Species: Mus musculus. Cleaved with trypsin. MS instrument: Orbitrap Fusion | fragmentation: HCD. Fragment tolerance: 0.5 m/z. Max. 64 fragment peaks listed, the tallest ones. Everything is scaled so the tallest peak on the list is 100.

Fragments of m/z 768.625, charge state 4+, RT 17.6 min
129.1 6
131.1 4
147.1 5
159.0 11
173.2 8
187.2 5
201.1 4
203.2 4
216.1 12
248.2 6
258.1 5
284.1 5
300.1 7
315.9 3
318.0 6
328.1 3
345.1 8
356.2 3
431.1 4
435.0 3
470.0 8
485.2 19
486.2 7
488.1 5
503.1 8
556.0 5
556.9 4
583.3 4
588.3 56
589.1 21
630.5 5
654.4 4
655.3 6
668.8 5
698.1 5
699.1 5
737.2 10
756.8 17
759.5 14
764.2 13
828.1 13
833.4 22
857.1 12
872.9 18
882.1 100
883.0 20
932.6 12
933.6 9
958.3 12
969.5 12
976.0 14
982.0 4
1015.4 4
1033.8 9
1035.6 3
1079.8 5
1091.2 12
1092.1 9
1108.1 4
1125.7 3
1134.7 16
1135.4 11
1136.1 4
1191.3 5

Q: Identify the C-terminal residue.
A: Lysine, written K.

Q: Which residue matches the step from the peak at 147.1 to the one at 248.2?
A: The match is threonine (T): gap 101.1, residue mass 101.0.

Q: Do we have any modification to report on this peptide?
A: No, none to report.

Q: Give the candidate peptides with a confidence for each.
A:
1. SASQESTLSDDSTPPSSSPKIPGGPRQETK	99%

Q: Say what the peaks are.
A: 129.1 -> y(1)-H2O; 131.1 -> a(2); 147.1 -> y(1); 159.0 -> b(2); 248.2 -> y(2); 356.2 -> b(4)-H2O; 485.2 -> b(5)-H2O or y(9)^2+; 503.1 -> b(5); 588.3 -> y(17)^3+; 654.4 -> y(12)^2+; 698.1 -> y(13)^2+; 756.8 -> y(22)^3+; 764.2 -> precursor-H2O^4+; 828.1 -> y(24)^3+; 833.4 -> y(16)^2+; 872.9 -> y(17)-H2O^2+; 882.1 -> y(17)^2+; 932.6 -> y(18)^2+; 969.5 -> y(9); 976.0 -> y(19)^2+ or b(29)^3+; 1033.8 -> y(20)^2+; 1091.2 -> y(21)^2+; 1134.7 -> y(22)^2+; 1191.3 -> y(23)^2+

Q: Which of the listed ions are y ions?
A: y1, y2, y9, y12, y13, y16, y17, y18, y20, y21, y22, y23 and y24.

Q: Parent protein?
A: Sterile alpha motif domain-containing protein 14 (Samd14, Q8K070), residues 271 to 300.

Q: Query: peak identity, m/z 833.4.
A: What appears at m/z 833.4 is y(16)^2+, namely the last 16 residues (PSSSPKIPGGPRQETK), charge 2+.

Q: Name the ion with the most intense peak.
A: m/z 882.1 is assigned as y(17)^2+, that is, the last 17 residues (PPSSSPKIPGGPRQETK), charge 2+.